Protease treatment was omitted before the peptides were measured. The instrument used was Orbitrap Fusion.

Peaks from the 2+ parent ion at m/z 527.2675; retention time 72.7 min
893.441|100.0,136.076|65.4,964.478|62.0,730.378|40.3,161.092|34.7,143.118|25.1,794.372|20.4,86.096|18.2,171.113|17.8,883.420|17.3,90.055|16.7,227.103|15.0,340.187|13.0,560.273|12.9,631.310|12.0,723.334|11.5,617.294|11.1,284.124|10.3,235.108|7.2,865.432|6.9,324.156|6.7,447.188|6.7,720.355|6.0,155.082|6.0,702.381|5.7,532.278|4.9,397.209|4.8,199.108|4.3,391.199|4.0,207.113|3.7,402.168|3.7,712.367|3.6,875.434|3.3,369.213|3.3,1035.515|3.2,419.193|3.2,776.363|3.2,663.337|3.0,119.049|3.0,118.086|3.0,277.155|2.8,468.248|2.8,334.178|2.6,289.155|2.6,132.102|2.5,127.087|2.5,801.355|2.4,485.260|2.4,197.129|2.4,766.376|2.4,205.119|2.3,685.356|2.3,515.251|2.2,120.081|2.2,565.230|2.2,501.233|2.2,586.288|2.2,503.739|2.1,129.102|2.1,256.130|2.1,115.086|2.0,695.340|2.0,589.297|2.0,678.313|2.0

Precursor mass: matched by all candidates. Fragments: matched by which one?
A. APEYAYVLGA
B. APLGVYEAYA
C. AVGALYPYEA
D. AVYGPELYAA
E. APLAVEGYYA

D, which is AVYGPELYAA. Series b and y, matched ions: 3 for A, 4 for B, 4 for C, 13 for D and 2 for E.

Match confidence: 99%
Assigned peaks: 90.055: y1+, 161.092: y2+, 324.156: y3+, 663.337: y6+, 720.355: y7+, 883.420: y8+, 171.113: b2+, 334.178: b3+, 391.199: b4+, 617.294: b6+, 730.378: b7+, 893.441: b8+, 964.478: b9+, 712.367: b7-H2O+, 875.434: b8-H2O+, 143.118: a2+, 589.297: a6+, 702.381: a7+, 127.087: int GP-CO, 155.082: int GP, 199.108: int PE-CO, 207.113: int YA-CO, 227.103: int PE, 235.108: int YA, 277.155: int LY, 284.124: int GPE, 340.187: int PEL, 397.209: int GPEL, 447.188: int YGPE, 86.096: L/I immonium, 136.076: Y immonium